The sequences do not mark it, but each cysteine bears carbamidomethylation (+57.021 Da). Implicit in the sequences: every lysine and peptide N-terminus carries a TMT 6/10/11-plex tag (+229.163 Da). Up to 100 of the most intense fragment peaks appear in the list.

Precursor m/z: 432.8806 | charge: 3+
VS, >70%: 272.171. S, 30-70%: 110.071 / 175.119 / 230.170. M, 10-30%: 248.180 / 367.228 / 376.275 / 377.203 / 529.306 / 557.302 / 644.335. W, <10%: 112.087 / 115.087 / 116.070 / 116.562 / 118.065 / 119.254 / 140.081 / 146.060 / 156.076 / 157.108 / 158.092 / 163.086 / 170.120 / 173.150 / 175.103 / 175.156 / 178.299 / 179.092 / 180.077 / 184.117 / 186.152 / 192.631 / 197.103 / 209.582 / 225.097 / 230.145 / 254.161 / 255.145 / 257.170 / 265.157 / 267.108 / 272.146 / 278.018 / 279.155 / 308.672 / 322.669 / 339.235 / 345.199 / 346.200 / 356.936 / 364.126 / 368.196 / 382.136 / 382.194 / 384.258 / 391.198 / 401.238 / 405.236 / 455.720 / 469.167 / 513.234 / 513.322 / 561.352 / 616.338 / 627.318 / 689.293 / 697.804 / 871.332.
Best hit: HW[Trp->Kynurenin]SHEDPR
Confidence: 0.90
Also possible: none close
PTMs: oxidation to kynurenine on W2; Calculated monoisotopic mass: 1295.6210 Da; Precursor error: -0.8 ppm; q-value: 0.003; Taxon: Mus musculus; Observed mass: 1295.620 Da; Order not shown by the fragments: none
Peak assignments: 175.12 (y1) | 272.17 (y2) | 367.23 (b1) | 184.12 (b1^2) | 557.30 (b2) | 279.16 (b2^2) | 644.34 (b3) | 322.67 (b3^2) | 391.20 (b4^2) | 455.72 (b5^2) | 513.23 (b6^2) | 157.11 (y1-18) | 158.09 (y1-17) | 254.16 (y2-18) | 255.15 (y2-17) | 382.19 (b4-18^2) | 339.24 (a1) | 529.31 (a2) | 616.34 (a3) | 197.10 (SH-28 internal) | 225.10 (SH internal) | 267.11 (HE internal) | 364.13 (HED-18 internal) | 382.14 (HED internal) | 469.17 (SHED internal) | 110.07 (imm H) | 112.09 (imm R-17) | 230.17 (whole tag)

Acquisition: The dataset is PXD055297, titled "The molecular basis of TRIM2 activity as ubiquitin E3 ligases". The study covers Homo sapiens and Mus musculus. Experimental condition: method: TMT isobaric labelling, high pH reversed-phase fractionation, nanoLC-MS/MS DDA; fraction: fraction 7. Protease: trypsin. Fragmentation type: HCD.